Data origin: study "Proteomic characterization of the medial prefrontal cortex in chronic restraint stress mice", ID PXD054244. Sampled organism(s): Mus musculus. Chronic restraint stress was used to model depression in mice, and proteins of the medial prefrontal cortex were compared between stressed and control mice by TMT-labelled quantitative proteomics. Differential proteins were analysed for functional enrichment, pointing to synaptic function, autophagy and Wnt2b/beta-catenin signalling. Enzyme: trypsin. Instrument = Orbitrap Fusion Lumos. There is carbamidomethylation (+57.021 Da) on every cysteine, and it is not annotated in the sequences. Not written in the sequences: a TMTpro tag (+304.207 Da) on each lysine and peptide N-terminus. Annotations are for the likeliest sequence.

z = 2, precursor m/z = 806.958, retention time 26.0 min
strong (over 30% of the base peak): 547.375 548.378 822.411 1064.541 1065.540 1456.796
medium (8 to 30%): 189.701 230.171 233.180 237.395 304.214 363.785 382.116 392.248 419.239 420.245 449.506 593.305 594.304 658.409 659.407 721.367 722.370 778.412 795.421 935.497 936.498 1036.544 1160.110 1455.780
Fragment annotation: 548.378 (y2), 420.245 (b1), 594.304 (b3), 722.370 (b4), 936.498 (b6), 1065.540 (b7), 659.407 (y3-H2O), 392.248 (a1)
First choice: DSSQTLEPK
P(correct): 99%
Modifications: only the fixed ones | Formula: C57[13C]14H119N13[15N]4O24 | Bonds covered: 5 of 8 | Organism: Mus musculus | Observed mass: 1611.901 Da